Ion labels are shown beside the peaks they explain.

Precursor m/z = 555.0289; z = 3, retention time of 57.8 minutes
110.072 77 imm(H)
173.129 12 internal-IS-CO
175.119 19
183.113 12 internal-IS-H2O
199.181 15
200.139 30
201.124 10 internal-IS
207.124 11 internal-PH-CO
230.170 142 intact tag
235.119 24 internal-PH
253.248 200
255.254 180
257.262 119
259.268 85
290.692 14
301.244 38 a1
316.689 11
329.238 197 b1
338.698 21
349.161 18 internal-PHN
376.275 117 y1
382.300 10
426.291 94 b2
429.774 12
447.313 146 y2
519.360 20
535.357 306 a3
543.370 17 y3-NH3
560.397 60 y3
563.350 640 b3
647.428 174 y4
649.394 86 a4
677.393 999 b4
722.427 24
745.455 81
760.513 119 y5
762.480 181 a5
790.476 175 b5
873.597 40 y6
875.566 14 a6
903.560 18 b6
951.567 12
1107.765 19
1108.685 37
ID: (tmt)-VPHNIIISLAK(tmt) (99%)
Mods: a TMT 6/10/11-plex tag on the N-terminus and a TMT 6/10/11-plex tag on K11 | Elemental formula: C72[13C]8H137N17[15N]2O18 | Monoisotopic mass: 1662.0598 Da | Error: +3.0 ppm | Cleavages seen: 10 of 10 | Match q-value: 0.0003

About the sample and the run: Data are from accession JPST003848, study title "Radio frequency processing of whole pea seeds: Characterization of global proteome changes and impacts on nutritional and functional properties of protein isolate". This one is from Lathyrus oleraceus subsp. oleraceus. Sample details: material: seed protein isolate. Protease for the digest: trypsin. Run on Q Exactive.